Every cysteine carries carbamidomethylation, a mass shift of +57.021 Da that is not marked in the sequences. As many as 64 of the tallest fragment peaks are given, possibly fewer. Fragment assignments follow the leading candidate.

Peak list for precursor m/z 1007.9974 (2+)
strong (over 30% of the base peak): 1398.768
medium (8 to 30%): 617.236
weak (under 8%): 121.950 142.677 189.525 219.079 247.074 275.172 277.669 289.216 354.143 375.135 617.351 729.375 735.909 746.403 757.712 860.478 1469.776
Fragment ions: 219.079 is a2, 247.074 is b2, 275.172 is y2, 375.135 is b3, 617.236 is b6, 617.351 is y5, 729.375 is y6-NH3, 746.403 is y6, 1398.768 is y12, 1469.776 is y13
Possible identities:
* DMQGNAPSVQQLEQTLQK - 90%
Elemental formula: C83H139N25O31S
Theoretical neutral mass: 2013.9790 Da
Share of listed intensity explained: 79%
Protein match: Protein bunched, class 2/F/G isoform-like isoform X1 (LOC113496689, A0A7E5VTX6)
Residues: 273-290
Residues the ladder does not order: D1-M2, G4-N5, P7-L12, Q14-L16, Q17-K18

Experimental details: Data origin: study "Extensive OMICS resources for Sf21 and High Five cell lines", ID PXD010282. Organisms in this study: Spodoptera frugiperda and Trichoplusia ni. Experimental condition: strain: High Five; material: cells; extract: tryptic peptides, high pH reversed-phase prefractionated; method: MaxQuant Andromeda peak list, HCD FTMS. Proteins were proteolysed with trypsin. Fragments with a clear isotope pattern were recalculated as singly charged ions.